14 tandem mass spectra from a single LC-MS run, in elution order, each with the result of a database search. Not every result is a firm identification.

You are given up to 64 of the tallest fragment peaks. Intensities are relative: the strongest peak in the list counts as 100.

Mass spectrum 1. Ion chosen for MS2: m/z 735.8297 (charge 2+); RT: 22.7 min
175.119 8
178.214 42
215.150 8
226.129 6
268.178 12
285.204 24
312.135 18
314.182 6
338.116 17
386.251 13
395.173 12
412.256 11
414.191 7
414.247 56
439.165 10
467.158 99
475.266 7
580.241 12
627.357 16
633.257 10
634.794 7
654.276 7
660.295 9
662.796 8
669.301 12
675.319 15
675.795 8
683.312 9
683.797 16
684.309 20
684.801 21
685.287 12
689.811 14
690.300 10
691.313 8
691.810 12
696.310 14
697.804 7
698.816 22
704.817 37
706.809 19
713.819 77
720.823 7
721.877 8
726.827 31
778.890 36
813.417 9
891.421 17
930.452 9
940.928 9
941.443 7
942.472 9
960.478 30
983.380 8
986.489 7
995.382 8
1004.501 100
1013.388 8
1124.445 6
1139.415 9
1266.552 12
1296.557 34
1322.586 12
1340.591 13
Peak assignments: {"y1 +R": 175.119, "y4 +QAT": 475.266, "y8": 891.421, "y9 +L": 1004.501, "b2 +KR": 285.204, "b3 +E(fe)": 467.158, "b4 +L": 580.241, "b9": 1124.445, "b11 +AT": 1296.557, "y9-H2O": 986.489, "b2-NH3": 268.178, "a3": 439.165, "parent-H2O(2+)": 726.827}
Candidates, best first:
1) KRELSEAEQATR with an iron(III) ion in place of three protons (+52.911 Da); the site is not settled: 85%

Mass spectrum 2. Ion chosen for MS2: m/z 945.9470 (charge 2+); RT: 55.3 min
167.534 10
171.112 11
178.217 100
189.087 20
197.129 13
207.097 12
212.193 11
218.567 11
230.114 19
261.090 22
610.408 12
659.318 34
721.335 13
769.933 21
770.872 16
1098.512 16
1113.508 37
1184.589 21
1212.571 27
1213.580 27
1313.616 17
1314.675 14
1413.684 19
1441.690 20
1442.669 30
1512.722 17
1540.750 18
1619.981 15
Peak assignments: {"y2 +TS": 207.097, "b2 +ME": 261.090, "b5 +LER": 659.318, "b10": 1113.508, "b11 +V": 1212.571, "b12 +T": 1313.616, "b13 +Q": 1441.690, "b13(2+)": 721.335, "b14 +V": 1540.750, "b14(2+)": 770.872, "y2-H2O": 189.087, "a13": 1413.684, "b11 13C": 1213.580}
Candidates, best first:
1) MELERPGGNEVTQVGSTS: 90%
Chemical formula: C76H127N23O31S

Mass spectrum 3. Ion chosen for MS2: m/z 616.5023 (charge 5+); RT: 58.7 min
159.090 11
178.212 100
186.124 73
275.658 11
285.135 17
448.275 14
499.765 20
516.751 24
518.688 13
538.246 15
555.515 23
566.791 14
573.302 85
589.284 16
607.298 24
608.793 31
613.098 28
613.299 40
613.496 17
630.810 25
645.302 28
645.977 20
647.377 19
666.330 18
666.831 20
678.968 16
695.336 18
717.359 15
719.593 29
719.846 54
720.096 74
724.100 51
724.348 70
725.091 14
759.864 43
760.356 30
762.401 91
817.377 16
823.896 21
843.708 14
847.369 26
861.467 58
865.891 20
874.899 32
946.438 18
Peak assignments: {"y4": 448.275, "y6 +QA": 647.377, "y7 +D": 762.401, "y8 +V": 861.467, "y9(2+) +H": 499.765, "y10(2+) +F": 573.302, "y12(2+) +ED": 695.336, "y13(2+) +E": 759.864, "y14(2+) +K": 823.896, "b2 +GK": 186.124, "b8(2+)": 516.751, "b10(2+) +VE": 630.810, "b11(2+) +A": 666.330, "b16(3+)": 645.302, "parent-NH3(5+)": 613.098, "int. FH": 285.135, "Imm-W": 159.090, "parent-NH3(5+) 13C": 613.299, "parent-NH3(5+) 13C2": 613.496, "b11(2+) 13C": 666.831}
Candidates, best first:
1) GKW(ox)ERPFDVEATKEEDFHVDQATTVK: 60%
2) GKWERP(ox)FDVEATKEEDFHVDQATTVK: 10%

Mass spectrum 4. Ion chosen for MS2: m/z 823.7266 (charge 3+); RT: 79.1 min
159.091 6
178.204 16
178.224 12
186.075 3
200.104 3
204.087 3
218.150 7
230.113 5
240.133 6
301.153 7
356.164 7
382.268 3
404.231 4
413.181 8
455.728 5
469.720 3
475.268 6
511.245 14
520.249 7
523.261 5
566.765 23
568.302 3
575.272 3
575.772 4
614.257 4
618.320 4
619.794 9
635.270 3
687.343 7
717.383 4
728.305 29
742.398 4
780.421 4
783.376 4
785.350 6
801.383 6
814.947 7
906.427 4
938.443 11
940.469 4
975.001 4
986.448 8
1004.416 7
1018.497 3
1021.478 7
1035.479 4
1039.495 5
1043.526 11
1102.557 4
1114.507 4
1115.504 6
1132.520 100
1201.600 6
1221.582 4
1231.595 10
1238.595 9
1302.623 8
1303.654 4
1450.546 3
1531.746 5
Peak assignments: {"y6": 906.427, "y7 +E": 1035.479, "y8 +P": 1132.520, "y8(2+)": 566.765, "y9 +V": 1231.595, "y10 +A": 1302.623, "y12 +TQ": 1531.746, "b5": 614.257, "b6 +N": 728.305, "b7(2+) +P": 413.181, "b8 +L": 938.443, "b8(2+)": 469.720, "b9 +T": 1039.495, "b9(2+)": 520.249, "b11 +QA": 1238.595, "b11(2+)": 619.794, "y4-NH3(2+)": 301.153, "y8-H2O": 1114.507, "y8-NH3": 1115.504, "b9-H2O": 1021.478, "b9-H2O(2+)": 511.245, "b10-H2O(2+)": 575.272, "b10-NH3(2+)": 575.772, "int. QA": 200.104, "int. TQ": 230.113, "int. Q(-nh3)K": 240.133, "Imm-W": 159.091}
Candidates, best first:
1) C(cam)VQ(-nh3)KDNPLTQAVPEC(cam)QRWEK: 45%
2) C(cam)VQKDN(-nh3)PLTQAVPEC(cam)QRWEK: 25%

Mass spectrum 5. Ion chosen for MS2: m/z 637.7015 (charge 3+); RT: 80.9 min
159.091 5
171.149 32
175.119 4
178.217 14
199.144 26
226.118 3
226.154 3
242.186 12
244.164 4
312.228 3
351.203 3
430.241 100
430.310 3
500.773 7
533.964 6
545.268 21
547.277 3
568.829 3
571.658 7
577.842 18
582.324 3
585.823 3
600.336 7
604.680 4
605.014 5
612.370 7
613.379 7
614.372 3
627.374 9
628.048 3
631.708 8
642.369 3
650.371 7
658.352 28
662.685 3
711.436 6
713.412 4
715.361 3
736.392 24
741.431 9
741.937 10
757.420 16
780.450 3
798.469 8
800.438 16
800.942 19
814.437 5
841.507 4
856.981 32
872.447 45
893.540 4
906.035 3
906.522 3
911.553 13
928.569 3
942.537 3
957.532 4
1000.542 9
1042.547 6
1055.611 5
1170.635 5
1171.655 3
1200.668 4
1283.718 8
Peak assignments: {"y1 +R": 175.119, "y4 +PAS": 430.241, "y5 +D": 545.268, "y6 +I": 658.352, "y7 +V": 757.420, "y8 +D": 872.447, "y9 +K": 1000.542, "y9(2+)": 500.773, "y11 +SL": 1200.668, "y12(2+) +V": 650.371, "y14(2+) +GD": 736.392, "y15(2+) +K": 800.438, "y15(3+)": 533.964, "y16(2+) +L": 856.981, "y16(3+)": 571.658, "y17(2+) +V": 906.522, "y17(3+)": 604.680, "b2 +VV": 199.144, "b3 +L": 312.228, "b6 +KGD": 612.370, "b7 +V": 711.436, "b8 +S": 798.469, "b9 +L": 911.553, "b11(2+) +KD": 577.842, "b12(2+) +V": 627.374, "b14(2+) +ID": 741.431, "b9-H2O": 893.540, "a2": 171.149, "int. LK": 242.186, "y17(3+) 13C": 605.014, "b14(2+) 13C": 741.937, "y15(2+) 13C": 800.942}
Candidates, best first:
1) VVLKGDVSLKDVIDPASR: 75%

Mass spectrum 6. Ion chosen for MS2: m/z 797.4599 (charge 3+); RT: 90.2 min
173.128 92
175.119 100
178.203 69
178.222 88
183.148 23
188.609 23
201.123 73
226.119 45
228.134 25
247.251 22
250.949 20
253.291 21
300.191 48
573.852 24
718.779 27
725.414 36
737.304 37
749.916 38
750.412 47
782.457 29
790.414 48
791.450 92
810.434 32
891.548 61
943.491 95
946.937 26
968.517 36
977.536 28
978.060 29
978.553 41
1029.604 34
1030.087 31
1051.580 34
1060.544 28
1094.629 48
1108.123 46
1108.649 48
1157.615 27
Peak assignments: {"y1 +R": 175.119, "y7": 891.548, "b2 +SL": 201.123, "b13(2+)": 749.916, "b17(2+)": 978.060, "b18(2+) +F": 1051.580, "b19(2+) +I": 1108.123, "y17-NH3(2+)": 1029.604, "a2": 173.128, "parent-NH3(3+)": 791.450, "b13(2+) 13C": 750.412}
Candidates, best first:
1) SLNPNRVTFKANRPFLVFIR isolated at M+1: 80%

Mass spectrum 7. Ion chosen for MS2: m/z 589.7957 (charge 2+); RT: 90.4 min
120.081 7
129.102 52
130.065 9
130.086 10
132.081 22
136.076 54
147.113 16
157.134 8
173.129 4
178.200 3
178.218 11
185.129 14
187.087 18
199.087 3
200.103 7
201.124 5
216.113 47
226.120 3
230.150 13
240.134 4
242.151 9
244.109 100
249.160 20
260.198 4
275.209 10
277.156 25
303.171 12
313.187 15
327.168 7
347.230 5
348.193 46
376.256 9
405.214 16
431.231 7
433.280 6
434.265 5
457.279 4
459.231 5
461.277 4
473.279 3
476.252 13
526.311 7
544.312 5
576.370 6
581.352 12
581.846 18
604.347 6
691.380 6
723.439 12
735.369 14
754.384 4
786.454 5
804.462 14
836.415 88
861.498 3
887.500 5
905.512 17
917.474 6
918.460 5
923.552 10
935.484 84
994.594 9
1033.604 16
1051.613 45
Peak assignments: {"y1 +K": 147.113, "y2 +L": 260.198, "y3 +S": 347.230, "y4 +S": 434.265, "y7 +D(-h2o)GF": 735.369, "y8 +T": 836.415, "y9 +V": 935.484, "b2 +GW": 244.109, "y1-H2O": 129.102, "y1-NH3": 130.086, "y9-H2O": 917.474, "y9-NH3": 918.460, "a2": 216.113, "Imm-F": 120.081}
Candidates, best first:
1) GWVTD(-h2o)GFSSLK: 80%

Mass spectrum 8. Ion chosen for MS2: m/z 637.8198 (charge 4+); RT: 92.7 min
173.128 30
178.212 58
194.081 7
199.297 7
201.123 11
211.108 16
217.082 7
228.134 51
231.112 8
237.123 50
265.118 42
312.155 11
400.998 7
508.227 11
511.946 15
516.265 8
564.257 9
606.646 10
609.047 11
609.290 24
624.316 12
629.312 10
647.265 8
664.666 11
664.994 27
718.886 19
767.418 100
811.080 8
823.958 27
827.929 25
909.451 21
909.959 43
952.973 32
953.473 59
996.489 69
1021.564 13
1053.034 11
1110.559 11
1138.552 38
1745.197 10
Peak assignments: {"y9": 1021.564, "y13(2+)": 718.886, "y14(2+) +W(diox)": 827.929, "y15(2+) +Y": 909.451, "y15(3+)": 606.646, "y16(2+) +S": 952.973, "y17(2+) +S": 996.489, "y17(3+)": 664.666, "y18(2+) +L": 1053.034, "b2 +VQ": 228.134, "b2-NH3": 211.108, "y15(2+) 13C": 909.959, "y16(2+) 13C": 953.473}
Candidates, best first:
1) VQESLSSYW(diox)ESAKAAAQKLYEK: 40%

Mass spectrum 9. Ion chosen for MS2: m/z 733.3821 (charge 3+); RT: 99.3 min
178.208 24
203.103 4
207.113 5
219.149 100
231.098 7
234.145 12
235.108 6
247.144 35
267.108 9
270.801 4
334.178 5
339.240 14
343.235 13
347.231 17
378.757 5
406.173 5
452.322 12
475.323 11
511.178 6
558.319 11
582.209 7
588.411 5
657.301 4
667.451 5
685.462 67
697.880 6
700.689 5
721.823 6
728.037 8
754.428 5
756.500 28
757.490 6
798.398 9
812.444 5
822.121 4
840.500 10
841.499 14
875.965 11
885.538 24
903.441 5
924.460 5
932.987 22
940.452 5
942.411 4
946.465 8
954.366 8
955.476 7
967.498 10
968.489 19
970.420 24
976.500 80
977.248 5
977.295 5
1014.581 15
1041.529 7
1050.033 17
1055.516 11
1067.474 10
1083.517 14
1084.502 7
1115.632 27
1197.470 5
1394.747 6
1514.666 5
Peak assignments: -
Candidates, best first: not identified

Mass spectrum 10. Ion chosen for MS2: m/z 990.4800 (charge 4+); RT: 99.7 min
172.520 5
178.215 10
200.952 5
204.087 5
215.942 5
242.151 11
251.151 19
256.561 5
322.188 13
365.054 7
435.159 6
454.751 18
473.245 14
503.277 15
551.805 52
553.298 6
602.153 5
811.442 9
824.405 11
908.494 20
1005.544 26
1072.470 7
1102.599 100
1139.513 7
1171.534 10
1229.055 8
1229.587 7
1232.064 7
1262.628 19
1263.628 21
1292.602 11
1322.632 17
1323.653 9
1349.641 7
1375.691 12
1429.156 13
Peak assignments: {"y4": 473.245, "y7 +PQI": 811.442, "y8 +P": 908.494, "y8(2+)": 454.751, "y9 +P": 1005.544, "y9(2+)": 503.277, "y10 +P": 1102.599, "y10(2+)": 551.805, "y11 +C(cam)": 1262.628, "b2 +LH": 251.151, "b3 +A": 322.188, "b11": 1322.632, "b14(2+) +PEV": 824.405, "b20(2+)": 1171.534, "int. QI": 242.151, "y11 13C": 1263.628}
Candidates, best first:
1) LHAVC(cam)INGRWDPEVTC(cam)SM(ox)AQIQLC(cam)PPPPQIPNSR isolated at M+1: 85%
Chemical formula: C169H269N51O51S4 | Species: Macaca mulatta

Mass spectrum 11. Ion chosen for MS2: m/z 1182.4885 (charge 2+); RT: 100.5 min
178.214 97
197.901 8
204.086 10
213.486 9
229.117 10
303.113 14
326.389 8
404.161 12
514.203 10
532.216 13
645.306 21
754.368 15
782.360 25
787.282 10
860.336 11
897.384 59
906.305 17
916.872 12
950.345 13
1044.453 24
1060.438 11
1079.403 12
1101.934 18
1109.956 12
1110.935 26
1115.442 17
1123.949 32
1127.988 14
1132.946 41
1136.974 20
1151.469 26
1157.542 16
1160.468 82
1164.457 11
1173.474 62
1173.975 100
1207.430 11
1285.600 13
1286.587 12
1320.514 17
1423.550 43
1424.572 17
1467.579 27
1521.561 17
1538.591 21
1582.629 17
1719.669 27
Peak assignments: -
Candidates, best first: no reliable match

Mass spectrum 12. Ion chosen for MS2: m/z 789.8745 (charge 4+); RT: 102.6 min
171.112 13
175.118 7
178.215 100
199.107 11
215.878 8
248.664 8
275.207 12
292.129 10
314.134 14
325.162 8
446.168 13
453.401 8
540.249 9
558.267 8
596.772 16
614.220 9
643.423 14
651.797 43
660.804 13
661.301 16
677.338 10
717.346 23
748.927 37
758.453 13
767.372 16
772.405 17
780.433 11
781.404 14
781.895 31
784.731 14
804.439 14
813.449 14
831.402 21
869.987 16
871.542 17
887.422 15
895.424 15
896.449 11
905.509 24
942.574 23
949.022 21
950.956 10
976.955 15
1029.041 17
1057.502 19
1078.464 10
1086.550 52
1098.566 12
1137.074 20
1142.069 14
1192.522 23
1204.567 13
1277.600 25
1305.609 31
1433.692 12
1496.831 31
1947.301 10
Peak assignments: {"y1 +R": 175.118, "y12(2+)": 660.804, "y13 +L": 1433.692, "y13(2+)": 717.346, "y15(2+) +EV": 831.402, "y16(2+) +Q": 895.424, "y17(2+) +Y": 976.955, "b5": 558.267, "b11": 1057.502, "b12 +F": 1204.567, "y12-H2O(2+)": 651.797, "b5-H2O": 540.249, "y12(2+) 13C": 661.301}
Candidates, best first:
1) FSSHVGGSLGQFYQEVLW(ox)GSPAASDDSRR: 30%

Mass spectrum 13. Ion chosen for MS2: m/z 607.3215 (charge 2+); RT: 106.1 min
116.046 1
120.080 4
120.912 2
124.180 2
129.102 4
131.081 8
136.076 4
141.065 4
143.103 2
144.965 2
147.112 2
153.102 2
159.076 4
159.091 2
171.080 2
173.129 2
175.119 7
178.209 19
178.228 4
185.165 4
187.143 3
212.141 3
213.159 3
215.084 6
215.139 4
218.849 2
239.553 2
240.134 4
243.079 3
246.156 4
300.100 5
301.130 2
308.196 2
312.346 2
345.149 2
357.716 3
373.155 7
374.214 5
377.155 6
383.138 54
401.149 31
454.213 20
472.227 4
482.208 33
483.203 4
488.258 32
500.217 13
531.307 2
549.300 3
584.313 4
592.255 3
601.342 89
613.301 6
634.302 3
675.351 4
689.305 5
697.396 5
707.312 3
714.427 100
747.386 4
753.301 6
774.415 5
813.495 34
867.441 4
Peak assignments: {"y1 +R": 175.119, "y2 +A": 246.156, "y3 +Q": 374.214, "y4 +N": 488.258, "y5 +L": 601.342, "y6 +I": 714.427, "y6(2+)": 357.716, "y7 +V": 813.495, "b2 +C(pyrocam)V": 243.079, "b3 +G": 300.100, "b4 +T": 401.149, "b5 +V": 500.217, "b6 +I": 613.301, "y5-NH3": 584.313, "y6-NH3": 697.396, "b4-H2O": 383.138, "b5-H2O": 482.208, "a2": 215.084, "a4": 373.155, "int. GT-CO": 131.081, "int. GT-H2O": 141.065, "int. GT": 159.076, "int. VI-CO": 185.165, "int. VI": 213.159}
Candidates, best first:
1) C(pyrocam)VGTVILNQAR: 75%

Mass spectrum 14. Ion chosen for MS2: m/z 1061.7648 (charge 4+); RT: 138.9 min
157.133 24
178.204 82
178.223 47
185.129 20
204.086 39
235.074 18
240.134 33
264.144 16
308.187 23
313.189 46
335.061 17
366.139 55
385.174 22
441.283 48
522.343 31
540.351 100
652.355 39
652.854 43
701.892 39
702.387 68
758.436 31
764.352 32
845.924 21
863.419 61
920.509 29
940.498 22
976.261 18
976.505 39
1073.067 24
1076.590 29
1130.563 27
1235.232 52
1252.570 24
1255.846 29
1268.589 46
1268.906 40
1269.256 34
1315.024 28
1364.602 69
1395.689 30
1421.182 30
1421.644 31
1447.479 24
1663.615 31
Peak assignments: {"y12": 1447.479, "y24(2+)": 1364.602, "y33(3+)": 1235.232, "b2 +LA": 185.129, "b3 +Q": 313.189, "b4 +K": 441.283, "b5 +V": 540.351, "b12(2+)": 652.355, "b13(2+) +V": 701.892, "b14(2+) +L": 758.436, "b5-H2O": 522.343, "a2": 157.133, "int. PTAD": 385.174, "b12(2+) 13C": 652.854, "b13(2+) 13C": 702.387}
Candidates, best first:
1) LAQKVPTADLEHVLPLAEDVTNILSKC(cam)C(cam)ESASEDC(cam)MAK isolated at M+1: 60%

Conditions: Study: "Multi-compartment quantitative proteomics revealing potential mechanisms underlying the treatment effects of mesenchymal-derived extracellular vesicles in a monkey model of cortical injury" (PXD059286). Sample from Macaca mulatta. Experimental condition: material: depleted plasma; health: cortical injury of primary motor cortex; time: 14 days after injury (before second infusion). Protease for the digest: trypsin. The peptide ions were fragmented by HCD; the mass spectrometer was Orbitrap Fusion Lumos.